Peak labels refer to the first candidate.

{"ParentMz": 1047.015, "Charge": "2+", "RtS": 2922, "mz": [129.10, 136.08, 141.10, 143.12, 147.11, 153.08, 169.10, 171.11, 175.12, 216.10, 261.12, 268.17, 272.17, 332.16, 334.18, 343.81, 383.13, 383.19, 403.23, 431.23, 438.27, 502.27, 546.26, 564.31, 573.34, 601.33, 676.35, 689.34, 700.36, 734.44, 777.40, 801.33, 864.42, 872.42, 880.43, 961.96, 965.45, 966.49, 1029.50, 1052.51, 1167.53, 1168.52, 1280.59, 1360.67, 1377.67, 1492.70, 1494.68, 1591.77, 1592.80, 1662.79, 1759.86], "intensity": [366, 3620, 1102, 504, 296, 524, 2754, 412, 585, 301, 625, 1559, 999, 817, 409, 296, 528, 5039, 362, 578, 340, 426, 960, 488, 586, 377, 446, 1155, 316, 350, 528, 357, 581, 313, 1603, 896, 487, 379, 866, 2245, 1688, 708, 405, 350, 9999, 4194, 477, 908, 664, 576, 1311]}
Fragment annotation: Imm-Y at 136.08, y1+ at 175.12, b4+ at 502.27, y8+ at 1052.51, y9+ at 1167.53, y13+ at 1591.77
ID: KLEMLVDPDLQTNYEER, probability 0.80; alternatively KLEMVLDPDLQTNYEER, probability 0.05

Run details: Species: Arabidopsis thaliana. Peptides were generated by digestion with trypsin. Fragment spectra were generated by HCD and measured on Orbitrap Exploris 480.